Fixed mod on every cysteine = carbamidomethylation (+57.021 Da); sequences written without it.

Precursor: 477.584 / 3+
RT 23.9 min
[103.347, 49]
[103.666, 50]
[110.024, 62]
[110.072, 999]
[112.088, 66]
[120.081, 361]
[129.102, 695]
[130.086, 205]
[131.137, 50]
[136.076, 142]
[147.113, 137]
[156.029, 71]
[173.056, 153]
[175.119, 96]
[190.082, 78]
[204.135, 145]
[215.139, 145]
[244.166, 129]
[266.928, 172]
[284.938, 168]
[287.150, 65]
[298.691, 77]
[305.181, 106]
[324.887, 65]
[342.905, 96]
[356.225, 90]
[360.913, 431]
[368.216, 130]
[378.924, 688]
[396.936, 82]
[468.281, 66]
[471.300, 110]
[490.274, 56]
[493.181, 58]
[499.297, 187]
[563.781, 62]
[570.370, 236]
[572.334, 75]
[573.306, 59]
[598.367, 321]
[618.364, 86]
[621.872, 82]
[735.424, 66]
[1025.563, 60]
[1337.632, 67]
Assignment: RLSAAVHFEDTGK - 99%
Chemical formula: C62H99N19O20
Explained intensity: 52%
Bonds covered: 6 of 12
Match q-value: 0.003
Source protein: Collagenase 3 (Mmp13, P23097)
Location: 376-388
Residues the ladder does not order: R1-A5, F8-D10
Peak annotations:
[103.347, 49] [unassigned]
[103.666, 50] [unassigned]
[110.024, 62] [unassigned]
[110.072, 999] [immonium H]
[112.088, 66] [immonium R-17]
[120.081, 361] [immonium F]
[129.102, 695] [y1-18]
[130.086, 205] [y1-17]
[131.137, 50] [unassigned]
[136.076, 142] [unassigned]
[147.113, 137] [y1]
[156.029, 71] [unassigned]
[173.056, 153] [unassigned]
[175.119, 96] [unassigned]
[190.082, 78] [unassigned]
[204.135, 145] [y2]
[215.139, 145] [unassigned]
[244.166, 129] [unassigned]
[266.928, 172] [unassigned]
[284.938, 168] [unassigned]
[287.150, 65] [unassigned]
[298.691, 77] [unassigned]
[305.181, 106] [y3]
[324.887, 65] [unassigned]
[342.905, 96] [unassigned]
[356.225, 90] [unassigned]
[360.913, 431] [unassigned]
[368.216, 130] [b7(2+)]
[378.924, 688] [unassigned]
[396.936, 82] [unassigned]
[468.281, 66] [unassigned]
[471.300, 110] [a5]
[490.274, 56] [unassigned]
[493.181, 58] [unassigned]
[499.297, 187] [b5]
[563.781, 62] [b10(2+)]
[570.370, 236] [a6]
[572.334, 75] [unassigned]
[573.306, 59] [unassigned]
[598.367, 321] [b6]
[618.364, 86] [unassigned]
[621.872, 82] [unassigned]
[735.424, 66] [b7]
[1025.563, 60] [unassigned]
[1337.632, 67] [unassigned]

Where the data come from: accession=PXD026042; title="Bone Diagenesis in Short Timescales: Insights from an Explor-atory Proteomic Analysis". The sample was prepared from Rattus rattus. The sample: material: limb bone; extract: acid-insoluble guanidine hydrochloride extract. The digestion used trypsin. The data come from Q Exactive HF.